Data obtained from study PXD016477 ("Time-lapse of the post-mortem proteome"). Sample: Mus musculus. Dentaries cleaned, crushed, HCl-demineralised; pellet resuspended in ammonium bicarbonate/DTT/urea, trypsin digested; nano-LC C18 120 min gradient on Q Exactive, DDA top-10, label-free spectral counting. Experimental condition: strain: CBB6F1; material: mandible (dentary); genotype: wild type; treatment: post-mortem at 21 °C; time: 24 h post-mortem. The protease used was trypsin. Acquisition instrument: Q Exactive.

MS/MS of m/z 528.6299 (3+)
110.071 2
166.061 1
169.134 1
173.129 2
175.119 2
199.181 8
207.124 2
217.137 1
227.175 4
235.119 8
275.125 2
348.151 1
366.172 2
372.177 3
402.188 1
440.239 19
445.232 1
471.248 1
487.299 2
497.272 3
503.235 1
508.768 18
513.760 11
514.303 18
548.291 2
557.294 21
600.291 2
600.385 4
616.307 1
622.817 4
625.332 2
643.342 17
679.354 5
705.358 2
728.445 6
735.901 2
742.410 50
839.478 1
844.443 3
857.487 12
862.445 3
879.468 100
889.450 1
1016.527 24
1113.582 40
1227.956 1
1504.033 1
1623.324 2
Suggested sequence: IILMPHHVEPLER
Confidence in the match: almost certain
Also possible: nothing close
Modified residues: none
Monoisotopic mass: 1582.8654 Da
Matched intensity: 86%
Bond coverage: 10 of 12
Protein: Serpin H1 (Serpinh1, P19324)
Location: 267-279
Neutral mass: 1582.868 Da
Cleavage: one end was not made by the enzyme
Peak labels:
imm(H) 110.071
y1 175.119
a2 199.181
PH-CO internal 207.124
b2 227.175
PH internal 235.119
HH internal 275.125
PHH internal 372.177
y7++ 440.239
PHHV internal 471.248
y4-NH3 497.272
HHVE internal 503.235
y8++ 508.768
y4 514.303
y9-H2O++ 548.291
y9++ 557.294
PHHVE internal 600.291
y10++ 622.817
y5-H2O 625.332
y5 643.342
y11++ 679.354
y12++ 735.901
y6 742.410
y7-NH3 862.445
y7 879.468
y8 1016.527
y9 1113.582